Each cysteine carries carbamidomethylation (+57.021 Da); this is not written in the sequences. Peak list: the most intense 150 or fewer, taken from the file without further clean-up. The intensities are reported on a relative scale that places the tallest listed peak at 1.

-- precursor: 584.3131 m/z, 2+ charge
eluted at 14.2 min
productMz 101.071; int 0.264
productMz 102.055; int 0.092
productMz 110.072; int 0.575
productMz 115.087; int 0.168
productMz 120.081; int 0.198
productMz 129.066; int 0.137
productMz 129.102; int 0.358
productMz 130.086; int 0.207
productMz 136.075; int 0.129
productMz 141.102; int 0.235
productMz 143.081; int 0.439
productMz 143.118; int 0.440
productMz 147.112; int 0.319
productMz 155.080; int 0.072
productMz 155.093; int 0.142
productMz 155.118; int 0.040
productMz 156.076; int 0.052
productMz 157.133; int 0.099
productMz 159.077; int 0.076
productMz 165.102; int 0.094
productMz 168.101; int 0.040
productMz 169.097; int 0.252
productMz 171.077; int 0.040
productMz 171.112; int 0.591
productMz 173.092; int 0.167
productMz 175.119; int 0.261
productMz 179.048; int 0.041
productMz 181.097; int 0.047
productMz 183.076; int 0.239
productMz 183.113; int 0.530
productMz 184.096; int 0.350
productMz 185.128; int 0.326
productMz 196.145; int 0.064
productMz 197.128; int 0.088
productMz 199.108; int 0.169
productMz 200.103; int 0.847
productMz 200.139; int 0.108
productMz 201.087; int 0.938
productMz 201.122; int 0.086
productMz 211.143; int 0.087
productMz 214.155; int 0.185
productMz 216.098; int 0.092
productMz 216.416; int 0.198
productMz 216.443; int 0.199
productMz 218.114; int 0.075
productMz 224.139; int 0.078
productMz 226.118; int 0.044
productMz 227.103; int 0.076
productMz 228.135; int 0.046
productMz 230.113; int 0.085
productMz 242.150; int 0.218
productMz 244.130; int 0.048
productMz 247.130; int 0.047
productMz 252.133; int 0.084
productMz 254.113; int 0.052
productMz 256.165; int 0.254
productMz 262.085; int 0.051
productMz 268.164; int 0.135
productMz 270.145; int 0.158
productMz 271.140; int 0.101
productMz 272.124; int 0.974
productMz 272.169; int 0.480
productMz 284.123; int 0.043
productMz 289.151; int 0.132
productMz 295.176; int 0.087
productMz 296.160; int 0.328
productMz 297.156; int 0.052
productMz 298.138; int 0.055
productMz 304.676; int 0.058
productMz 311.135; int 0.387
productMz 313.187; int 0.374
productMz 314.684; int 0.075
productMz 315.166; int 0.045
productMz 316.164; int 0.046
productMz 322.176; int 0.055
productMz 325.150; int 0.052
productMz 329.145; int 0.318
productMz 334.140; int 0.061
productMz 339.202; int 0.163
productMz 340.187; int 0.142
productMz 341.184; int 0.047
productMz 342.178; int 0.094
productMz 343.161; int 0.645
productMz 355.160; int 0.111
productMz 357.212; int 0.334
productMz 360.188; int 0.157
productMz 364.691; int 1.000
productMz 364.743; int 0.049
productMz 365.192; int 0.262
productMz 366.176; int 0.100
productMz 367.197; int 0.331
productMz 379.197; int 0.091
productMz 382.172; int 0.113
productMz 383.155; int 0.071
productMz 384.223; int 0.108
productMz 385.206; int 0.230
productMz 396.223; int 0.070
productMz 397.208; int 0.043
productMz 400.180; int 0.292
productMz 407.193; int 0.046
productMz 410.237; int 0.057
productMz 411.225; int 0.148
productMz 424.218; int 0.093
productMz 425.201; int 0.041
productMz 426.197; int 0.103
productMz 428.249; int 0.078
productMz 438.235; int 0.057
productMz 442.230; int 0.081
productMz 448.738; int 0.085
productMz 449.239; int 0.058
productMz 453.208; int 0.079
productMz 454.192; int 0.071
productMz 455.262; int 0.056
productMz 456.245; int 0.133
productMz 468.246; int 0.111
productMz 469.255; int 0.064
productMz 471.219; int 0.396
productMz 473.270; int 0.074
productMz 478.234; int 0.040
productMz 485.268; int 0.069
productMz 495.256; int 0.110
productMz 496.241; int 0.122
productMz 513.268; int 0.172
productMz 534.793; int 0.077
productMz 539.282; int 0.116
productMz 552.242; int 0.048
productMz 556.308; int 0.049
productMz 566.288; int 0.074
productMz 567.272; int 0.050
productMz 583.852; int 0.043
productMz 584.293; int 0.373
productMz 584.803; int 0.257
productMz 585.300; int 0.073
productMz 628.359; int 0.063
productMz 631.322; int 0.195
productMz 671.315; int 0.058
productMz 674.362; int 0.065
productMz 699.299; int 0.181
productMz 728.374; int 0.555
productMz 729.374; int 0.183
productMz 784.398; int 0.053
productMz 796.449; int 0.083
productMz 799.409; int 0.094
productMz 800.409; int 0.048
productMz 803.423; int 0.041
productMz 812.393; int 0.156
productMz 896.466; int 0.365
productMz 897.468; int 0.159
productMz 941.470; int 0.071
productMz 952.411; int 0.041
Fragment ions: a2 (143.12), b2 (171.11), y1 (175.12), y5++ (364.69), y5++ 13C (365.19), y7++ (448.74), y7++ 13C (449.24), y4 (631.32), y5 (728.37), y5 13C (729.37), y6 (799.41), y6 13C (800.41), y7 (896.47), y7 13C (897.47)
Match: AVTPAPPMK[Succinyl]R, secure, 99%
Elemental formula: C51H86N14O15S | Explained intensity: 17% | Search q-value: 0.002 | Measured neutral mass: 1166.612 Da

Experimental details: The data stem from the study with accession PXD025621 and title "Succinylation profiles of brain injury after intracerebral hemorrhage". Sample from Mus musculus. Recorded for this sample: strain: C57BL/6; material: brain tissue; treatment: sham (saline injection); time: 3 days after surgery; extract: succinyllysine-enriched peptides. The proteins underwent trypsin digestion. Run on Q Exactive HF, fragmented with HCD.